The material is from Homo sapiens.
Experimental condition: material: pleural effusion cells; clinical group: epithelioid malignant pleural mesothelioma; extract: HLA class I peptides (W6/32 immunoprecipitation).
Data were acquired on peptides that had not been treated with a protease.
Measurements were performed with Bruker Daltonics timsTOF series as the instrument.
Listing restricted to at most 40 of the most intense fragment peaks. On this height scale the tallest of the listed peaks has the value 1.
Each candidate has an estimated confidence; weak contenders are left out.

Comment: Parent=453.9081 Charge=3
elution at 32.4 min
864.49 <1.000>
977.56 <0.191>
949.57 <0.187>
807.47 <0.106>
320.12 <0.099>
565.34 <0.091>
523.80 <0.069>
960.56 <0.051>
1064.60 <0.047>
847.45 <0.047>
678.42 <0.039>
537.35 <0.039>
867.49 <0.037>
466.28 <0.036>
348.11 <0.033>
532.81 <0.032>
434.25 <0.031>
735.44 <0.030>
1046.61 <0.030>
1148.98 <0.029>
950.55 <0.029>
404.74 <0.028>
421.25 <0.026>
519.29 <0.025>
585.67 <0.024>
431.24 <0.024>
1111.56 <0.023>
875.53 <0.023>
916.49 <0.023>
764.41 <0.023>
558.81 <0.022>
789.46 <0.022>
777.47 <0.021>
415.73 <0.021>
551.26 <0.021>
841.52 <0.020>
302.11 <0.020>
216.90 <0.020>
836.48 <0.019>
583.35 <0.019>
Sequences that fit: {"KVHSLLEGISNY": "99%"}
Calculated mass: 1358.7194 Da
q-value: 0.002
Source protein: BTB/POZ domain-containing protein KCTD6 (KCTD6, Q8NC69)
Taxon: Homo sapiens
Measured neutral mass: 1358.702 Da
Order not fixed by the main ion series: K1-L5, N11-Y12
Fragment ions: b8 (864.49) | b9 (977.56) | a9 (949.57) | b7 (807.47) | b5 (565.34) | b10-H2O 2+ (523.80) | b10 (1064.60) | b8-NH3 (847.45) | b6 (678.42) | a5 (537.35) | b10 2+ (532.81) | b7-H2O (789.46) | a8 (836.48)